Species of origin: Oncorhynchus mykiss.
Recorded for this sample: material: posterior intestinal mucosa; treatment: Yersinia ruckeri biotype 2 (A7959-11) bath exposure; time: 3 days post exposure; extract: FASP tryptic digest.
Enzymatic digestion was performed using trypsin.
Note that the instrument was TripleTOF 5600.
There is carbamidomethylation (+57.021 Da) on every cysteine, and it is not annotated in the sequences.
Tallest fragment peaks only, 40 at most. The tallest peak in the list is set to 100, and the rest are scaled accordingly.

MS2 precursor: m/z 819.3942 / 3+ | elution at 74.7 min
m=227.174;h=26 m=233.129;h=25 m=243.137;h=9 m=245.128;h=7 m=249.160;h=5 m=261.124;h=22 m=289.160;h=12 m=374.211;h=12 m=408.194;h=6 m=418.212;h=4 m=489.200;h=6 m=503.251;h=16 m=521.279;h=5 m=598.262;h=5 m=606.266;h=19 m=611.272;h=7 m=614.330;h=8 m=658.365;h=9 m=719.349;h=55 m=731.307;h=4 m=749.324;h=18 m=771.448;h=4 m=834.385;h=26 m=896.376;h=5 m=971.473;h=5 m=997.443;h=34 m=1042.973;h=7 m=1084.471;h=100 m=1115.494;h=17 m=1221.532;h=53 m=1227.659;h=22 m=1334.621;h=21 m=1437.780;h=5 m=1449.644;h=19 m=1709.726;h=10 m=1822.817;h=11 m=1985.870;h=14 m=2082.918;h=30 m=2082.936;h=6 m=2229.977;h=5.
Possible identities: {"LIFPYLEMDLHSYDLGMENR": 0.99}
PTMs: none | Elemental formula: C111H166N26O33S2 | Monoisotopic mass: 2455.1552 Da | Precursor error: +2.3 ppm | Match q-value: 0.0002 | Order taken from the database: E7-M8, G16-M17, N19-R20
Ions assigned: [(289.16, "y(2)"), (418.21, "y(3)"), (606.27, "y(5)"), (719.35, "y(6)"), (834.39, "y(7)"), (997.44, "y(8)"), (1084.47, "y(9)"), (1221.53, "y(10)"), (611.27, "y(10)(2+)"), (1334.62, "y(11)"), (1449.64, "y(12)"), (1709.73, "y(14)"), (1822.82, "y(15)"), (1985.87, "y(16)"), (2082.92, "y(17)"), (2229.98, "y(18)"), (1115.49, "y(18)(2+)"), (227.17, "b(2)"), (233.13, "int(PY-CO)"), (245.13, "int(FP)"), (261.12, "int(PY)"), (374.21, "int(PYL)"), (408.19, "int(FPY)"), (489.20, "int(LEMD)"), (503.25, "int(PYLE)"), (521.28, "int(IFPY)")]